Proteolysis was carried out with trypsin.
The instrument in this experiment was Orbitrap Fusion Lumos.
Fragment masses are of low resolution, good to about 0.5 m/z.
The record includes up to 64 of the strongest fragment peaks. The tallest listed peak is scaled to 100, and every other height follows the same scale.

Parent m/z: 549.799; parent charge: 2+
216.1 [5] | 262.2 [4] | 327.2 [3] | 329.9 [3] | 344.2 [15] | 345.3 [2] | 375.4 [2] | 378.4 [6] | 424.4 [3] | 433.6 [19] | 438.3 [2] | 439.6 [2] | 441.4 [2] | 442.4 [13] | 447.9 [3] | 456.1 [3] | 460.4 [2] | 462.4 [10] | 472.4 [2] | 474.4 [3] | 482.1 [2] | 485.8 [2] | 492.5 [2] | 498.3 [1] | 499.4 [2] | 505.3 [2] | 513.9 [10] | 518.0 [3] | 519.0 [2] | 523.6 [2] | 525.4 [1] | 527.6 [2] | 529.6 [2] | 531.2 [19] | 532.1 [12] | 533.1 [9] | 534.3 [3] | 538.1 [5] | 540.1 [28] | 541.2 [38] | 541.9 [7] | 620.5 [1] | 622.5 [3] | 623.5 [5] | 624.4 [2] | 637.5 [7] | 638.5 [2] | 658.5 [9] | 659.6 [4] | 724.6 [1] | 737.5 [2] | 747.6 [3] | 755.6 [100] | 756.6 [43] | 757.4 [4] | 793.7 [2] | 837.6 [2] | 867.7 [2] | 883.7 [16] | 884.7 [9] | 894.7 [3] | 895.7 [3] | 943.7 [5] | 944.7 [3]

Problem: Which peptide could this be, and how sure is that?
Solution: TNQPPVSLSR (confidence 99%)

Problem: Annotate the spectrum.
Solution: 262.2 -> y2; 375.4 -> y3; 462.4 -> y4; 658.5 -> y6; 329.9 -> y6++; 755.6 -> y7; 378.4 -> y7++; 883.7 -> y8; 442.4 -> y8++; 216.1 -> b2; 344.2 -> b3; 441.4 -> b4; 637.5 -> b6; 433.6 -> y8-H2O++; 327.2 -> b3-NH3; 541.2 -> prec-H2O++; 638.5 -> b6 isotope; 659.6 -> y6 isotope; 756.6 -> y7 isotope; 884.7 -> y8 isotope

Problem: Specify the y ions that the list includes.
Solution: y2, y3, y4, y6, y7 and y8.

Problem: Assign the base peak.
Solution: The annotation at m/z 755.6 is y7, which stands for the last 7 residues (PPVSLSR), charge 1+.

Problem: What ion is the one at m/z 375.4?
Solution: m/z 375.4 is assigned as y3, that is, the last 3 residues (LSR), charge 1+.

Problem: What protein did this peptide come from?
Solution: Large ribosomal subunit protein uL15/eL18 domain-containing protein (SELMODRAFT_181978, D8SRL1), residues 57 to 66; it is shared, with other genes numbering 1.